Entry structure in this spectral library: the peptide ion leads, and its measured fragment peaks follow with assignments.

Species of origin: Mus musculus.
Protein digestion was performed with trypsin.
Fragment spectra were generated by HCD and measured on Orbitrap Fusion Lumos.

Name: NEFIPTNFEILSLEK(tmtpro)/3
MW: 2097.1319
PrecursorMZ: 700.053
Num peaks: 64
101.071 54
102.055 92 imm E
104.107 60
120.081 541 imm F
140.143 42
141.146 52
157.061 43
173.128 184 internal LS-CO
178.256 378
178.266 253
199.071 76
201.123 100 internal LS
210.025 57
216.098 240 a2
221.084 40
226.082 123 b2-H2O
230.113 43
230.170 107
240.097 45
243.134 47 internal EI
244.093 642 b2
262.118 50 internal NF
269.187 66
277.117 46 internal EF
295.140 95 internal PTN-H2O
296.197 48
297.182 56
305.214 103 cleaved tag
313.151 160 internal PTN
373.151 75 b3-H2O
374.135 97 b3-NH3
388.288 84
391.161 886 b3
400.191 62
432.225 101
450.319 40
451.320 864 y1
460.219 146 internal PTNF
469.211 53
472.101 42
504.245 143 b4
552.369 91
553.317 78
561.266 88
562.352 173 y2-H2O
571.248 53
572.236 67
580.363 999 y2
583.251 69
589.262 428 internal PTNFE
601.267 51
665.890 42
667.695 146
683.352 64
684.337 67 b6-H2O
685.319 41 b6-NH3
693.446 235 y3
702.347 244 b6
780.480 554 y4
815.430 53
832.141 45
884.459 40
893.564 242 y5
1092.505 60 b9
Match confidence: confident

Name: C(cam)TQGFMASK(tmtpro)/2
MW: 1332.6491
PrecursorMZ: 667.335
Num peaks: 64
101.071 143 imm Q
120.081 94 imm F
153.066 110
167.056 50
169.134 98
171.077 128
178.261 108
185.092 52
186.087 86 internal QG
189.069 105
199.181 68
210.025 66
216.080 48
227.175 61
230.114 75 internal TQ
230.170 227
234.091 204 a2
239.095 63
244.075 157 b2-H2O
262.086 183 b2
271.104 94
279.114 52
287.135 73 internal TQG
305.215 124 cleaved tag
312.155 67
316.130 90
323.225 298
333.156 165 internal QGF
336.138 65 internal GFM
346.119 54
352.198 75
355.071 52
359.029 365
369.225 101
371.172 135
372.133 201 b3-H2O
388.288 96
390.145 128 b3
430.139 94 b4-NH3
447.167 219 b4
451.320 518 y1
482.309 262
510.787 97
527.787 72 y7-H2O(2+)
538.353 999 y2
539.316 56
548.195 151
549.213 79
565.363 69
566.240 103
609.390 999 y3
622.385 117
709.417 148
740.431 827 y4
824.445 203
851.426 117
852.429 146
887.500 230 y5
923.515 61
944.520 420 y6
1055.553 58 y7-NH3
1173.597 112
1175.607 84
1176.606 157
Match confidence: confident

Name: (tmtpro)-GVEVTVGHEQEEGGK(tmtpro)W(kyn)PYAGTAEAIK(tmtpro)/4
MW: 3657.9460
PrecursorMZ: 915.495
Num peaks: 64
110.071 498 imm H
167.093 139 internal GH-CO
178.257 188
178.267 118
195.088 80 internal GH
230.170 269
232.177 95
233.129 76
267.109 69 internal HE
305.215 156 cleaved tag
324.132 94 internal GHE
362.236 77 b1
386.730 99
388.287 113
451.320 999 y1
461.305 167 b2
528.313 255
542.310 278 b8(2+)
564.407 465 y2
590.347 418 b3
592.832 78
606.832 467 b9(2+)
615.345 80
635.442 516 y3
661.422 62 a4
670.861 256 b10(2+)
689.416 427 b4
702.395 176
715.720 175 b15(3+)
721.394 272
735.381 211 b11(2+)
737.426 74 internal GGK(tmtpro)W(kyn)
764.486 289 y4
772.454 184 b5-H2O
779.079 348 b16(3+)
790.464 463 b5
799.904 192 b12(2+)
835.522 343 y5
856.453 109
865.781 123 b18(3+)
866.467 133
871.524 153 b6-H2O
889.458 64 b19(3+)
889.540 287 b6
933.492 78
936.571 102 y6
946.554 786 b7
993.593 389 y7
995.513 71
1031.087 77 y14(2+)
1064.631 221 y8
1073.079 93 b15(2+)
1081.594 90
1083.615 106 b8
1095.600 71 y15(2+)
1123.565 78
1129.517 77
1160.121 66 y16(2+)
1168.612 176
1212.662 85 b9
1227.686 59 y9
1252.616 62
1324.745 325 y10
1673.778 87
Match confidence: fairly confident